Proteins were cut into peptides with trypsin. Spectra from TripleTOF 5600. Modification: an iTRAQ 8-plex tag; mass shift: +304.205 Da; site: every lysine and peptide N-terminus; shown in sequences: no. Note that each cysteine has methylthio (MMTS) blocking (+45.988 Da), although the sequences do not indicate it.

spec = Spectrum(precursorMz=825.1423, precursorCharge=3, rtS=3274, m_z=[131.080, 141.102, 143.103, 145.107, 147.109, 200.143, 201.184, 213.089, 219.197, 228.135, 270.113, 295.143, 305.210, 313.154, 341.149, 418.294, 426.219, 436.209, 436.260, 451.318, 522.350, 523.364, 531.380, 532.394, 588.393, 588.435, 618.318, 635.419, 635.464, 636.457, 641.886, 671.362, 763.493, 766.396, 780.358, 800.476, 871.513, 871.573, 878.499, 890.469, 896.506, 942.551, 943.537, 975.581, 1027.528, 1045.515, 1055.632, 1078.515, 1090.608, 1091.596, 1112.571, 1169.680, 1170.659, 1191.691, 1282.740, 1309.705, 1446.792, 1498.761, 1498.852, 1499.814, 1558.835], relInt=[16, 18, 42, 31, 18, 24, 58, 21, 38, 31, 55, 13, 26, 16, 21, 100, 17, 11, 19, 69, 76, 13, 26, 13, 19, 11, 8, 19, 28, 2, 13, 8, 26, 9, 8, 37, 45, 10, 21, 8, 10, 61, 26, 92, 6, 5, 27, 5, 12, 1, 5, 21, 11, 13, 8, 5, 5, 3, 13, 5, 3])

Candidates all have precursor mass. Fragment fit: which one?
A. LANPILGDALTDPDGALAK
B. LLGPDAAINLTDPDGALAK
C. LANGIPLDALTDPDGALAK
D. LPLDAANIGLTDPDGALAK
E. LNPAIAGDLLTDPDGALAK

B, i.e. LLGPDAAINLTDPDGALAK. Match counts for b and y ions: 8 for A, 14 for B, 8 for C, 8 for D and 8 for E.

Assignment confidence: 0.99
Marked peaks:
228.135: int. IN
305.210: cleaved tag
418.294: b1
451.318: y1
522.350: y2
531.380: b2
588.393: b3
763.493: y5
800.476: b5
871.513: b6
942.551: b7
975.581: y7
1055.632: b8
1090.608: y8
1169.680: b9
1282.740: b10
1498.852: b12